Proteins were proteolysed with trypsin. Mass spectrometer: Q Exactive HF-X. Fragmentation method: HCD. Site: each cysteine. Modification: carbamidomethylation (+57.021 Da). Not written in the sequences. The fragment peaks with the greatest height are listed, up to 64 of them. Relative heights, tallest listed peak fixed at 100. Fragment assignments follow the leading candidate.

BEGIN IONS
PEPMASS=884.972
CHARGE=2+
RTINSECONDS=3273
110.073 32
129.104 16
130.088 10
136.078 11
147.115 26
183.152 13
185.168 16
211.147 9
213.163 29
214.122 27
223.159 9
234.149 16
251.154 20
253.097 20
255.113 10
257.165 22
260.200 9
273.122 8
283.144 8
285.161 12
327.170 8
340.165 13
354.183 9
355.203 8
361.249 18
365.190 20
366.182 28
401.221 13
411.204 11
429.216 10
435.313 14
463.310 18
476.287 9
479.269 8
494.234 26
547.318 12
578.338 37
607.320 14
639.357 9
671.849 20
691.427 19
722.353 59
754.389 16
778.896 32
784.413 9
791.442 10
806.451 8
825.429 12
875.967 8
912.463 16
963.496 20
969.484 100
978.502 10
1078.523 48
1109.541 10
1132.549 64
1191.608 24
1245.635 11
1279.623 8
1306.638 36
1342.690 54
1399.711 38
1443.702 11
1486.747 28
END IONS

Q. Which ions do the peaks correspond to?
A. 147.12 (y1); 260.20 (y2); 361.25 (y3); 547.32 (y5); 791.44 (y7); 963.50 (y9); 1078.52 (y10); 1191.61 (y11); 1306.64 (y12); 1443.70 (y13); 722.35 (y13^2+); 778.90 (y14^2+); 213.16 (b2); 463.31 (b4); 578.34 (b5); 691.43 (b6); 806.45 (b7); 978.50 (b9); 1109.54 (b10); 129.10 (y1-18); 130.09 (y1-17); 185.17 (a2); 435.31 (a4); 875.97 (precursor-18^2+); 366.18 (int LHD); 479.27 (int LHDI); 110.07 (imm(H))

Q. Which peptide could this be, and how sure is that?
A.
  LVLHDIN[+0.9840]GDMLADTLK (confident, 99%)

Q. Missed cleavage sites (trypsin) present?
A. No missed sites.

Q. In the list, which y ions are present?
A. y1, y2, y3, y5, y7, y9, y10, y11, y12, y13 and y14.

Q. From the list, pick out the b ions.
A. b2, b4, b5, b6, b7, b9 and b10.